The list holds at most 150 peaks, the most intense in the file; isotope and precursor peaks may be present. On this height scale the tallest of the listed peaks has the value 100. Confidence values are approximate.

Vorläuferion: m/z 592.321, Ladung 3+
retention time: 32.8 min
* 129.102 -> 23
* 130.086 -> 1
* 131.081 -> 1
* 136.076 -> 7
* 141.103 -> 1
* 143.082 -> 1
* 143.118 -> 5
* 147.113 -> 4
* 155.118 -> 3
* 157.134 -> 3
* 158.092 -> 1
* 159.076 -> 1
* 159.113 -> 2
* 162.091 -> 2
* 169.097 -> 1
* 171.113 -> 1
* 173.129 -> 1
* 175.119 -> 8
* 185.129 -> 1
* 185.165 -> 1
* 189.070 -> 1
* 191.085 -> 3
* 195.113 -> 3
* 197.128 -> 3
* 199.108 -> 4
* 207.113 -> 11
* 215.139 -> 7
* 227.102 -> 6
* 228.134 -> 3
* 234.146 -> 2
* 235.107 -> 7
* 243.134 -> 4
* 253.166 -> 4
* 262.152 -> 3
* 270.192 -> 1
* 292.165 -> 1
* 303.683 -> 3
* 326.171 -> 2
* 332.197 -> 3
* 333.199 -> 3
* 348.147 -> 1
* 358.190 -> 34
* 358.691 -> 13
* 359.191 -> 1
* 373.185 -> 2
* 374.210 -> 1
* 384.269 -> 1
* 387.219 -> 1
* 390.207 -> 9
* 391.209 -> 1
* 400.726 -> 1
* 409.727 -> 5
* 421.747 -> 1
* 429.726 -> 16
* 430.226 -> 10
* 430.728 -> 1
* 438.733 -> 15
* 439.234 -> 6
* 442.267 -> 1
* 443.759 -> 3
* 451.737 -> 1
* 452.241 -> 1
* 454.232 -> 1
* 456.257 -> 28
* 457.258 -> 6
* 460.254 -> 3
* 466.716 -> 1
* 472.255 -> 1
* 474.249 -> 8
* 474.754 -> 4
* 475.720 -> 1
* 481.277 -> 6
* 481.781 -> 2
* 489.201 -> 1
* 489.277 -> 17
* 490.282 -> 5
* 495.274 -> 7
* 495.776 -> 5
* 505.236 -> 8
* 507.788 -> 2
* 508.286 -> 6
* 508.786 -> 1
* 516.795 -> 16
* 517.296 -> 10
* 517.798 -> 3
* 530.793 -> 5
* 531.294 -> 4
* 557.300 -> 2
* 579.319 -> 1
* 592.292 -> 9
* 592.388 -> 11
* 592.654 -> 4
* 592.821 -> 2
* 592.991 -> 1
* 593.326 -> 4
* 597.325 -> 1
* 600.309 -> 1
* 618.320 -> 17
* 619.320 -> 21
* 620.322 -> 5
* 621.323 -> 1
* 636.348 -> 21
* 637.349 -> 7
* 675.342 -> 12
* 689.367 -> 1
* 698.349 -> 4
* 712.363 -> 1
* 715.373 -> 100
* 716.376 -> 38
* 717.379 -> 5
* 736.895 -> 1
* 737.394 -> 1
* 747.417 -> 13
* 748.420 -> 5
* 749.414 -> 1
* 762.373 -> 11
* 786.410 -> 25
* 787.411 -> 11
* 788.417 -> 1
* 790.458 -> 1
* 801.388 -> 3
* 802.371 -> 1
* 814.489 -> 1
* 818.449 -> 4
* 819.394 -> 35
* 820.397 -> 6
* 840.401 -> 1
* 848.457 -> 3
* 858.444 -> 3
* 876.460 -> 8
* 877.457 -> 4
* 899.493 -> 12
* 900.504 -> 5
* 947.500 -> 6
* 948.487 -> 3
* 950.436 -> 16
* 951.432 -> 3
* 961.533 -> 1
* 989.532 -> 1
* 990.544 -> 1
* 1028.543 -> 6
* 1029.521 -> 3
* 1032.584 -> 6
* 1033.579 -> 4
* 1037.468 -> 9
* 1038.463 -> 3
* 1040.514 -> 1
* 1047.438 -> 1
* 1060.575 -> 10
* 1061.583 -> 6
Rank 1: LRADYKELDPQ(deam)VQAK (60%); alternatively LRADYKELDPQVQ(deam)AK (30%)
Localization is not certain.
Fragment ions (first sequence): 129.10 y1-H2O | 130.09 y1-NH3 | 136.08 Imm-Y | 147.11 y1 | 253.17 b2-NH3 | 270.19 b2 | 326.17 internal LDP | 374.21 b6^2 | 429.73 b7-H2O^2 | 430.23 b7-H2O^2 iso1 | 430.73 b7-H2O^2 iso2 | 438.73 b7^2 | 439.23 b7^2 iso1 | 454.23 internal PQ(deam)VQ | 456.26 b4 | 457.26 b4 iso1 | 495.27 b8^2 | 495.78 b8^2 iso1 | 557.30 y5-NH3 | 619.32 b5 | 620.32 b5 iso1 | 621.32 b5 iso2 | 715.37 b12^2 | 747.42 b6 | 748.42 b6 iso1 | 786.41 y7 | 787.41 y7 iso1 | 788.42 y7 iso2 | 858.44 b7-H2O | 876.46 b7 | 877.46 b7 iso1 | 899.49 y8 | 900.50 y8 iso1 | 989.53 b8 | 990.54 b8 iso1 | 1028.54 y9

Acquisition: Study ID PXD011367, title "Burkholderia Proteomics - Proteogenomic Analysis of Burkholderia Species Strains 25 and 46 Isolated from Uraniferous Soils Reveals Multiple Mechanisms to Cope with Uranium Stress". Source organism: Burkholderia sp. H5.7(2011). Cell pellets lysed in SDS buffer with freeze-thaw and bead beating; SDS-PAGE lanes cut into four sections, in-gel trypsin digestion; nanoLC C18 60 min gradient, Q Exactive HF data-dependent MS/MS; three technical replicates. Sample details: strain: SRS-46; genome: SAMN08567954; material: cells; treatment: uranyl nitrate; dose: 1000 µM uranium; time: 1 day; medium: 4 M medium with 0.04% yeast extract. The digesting enzyme was trypsin.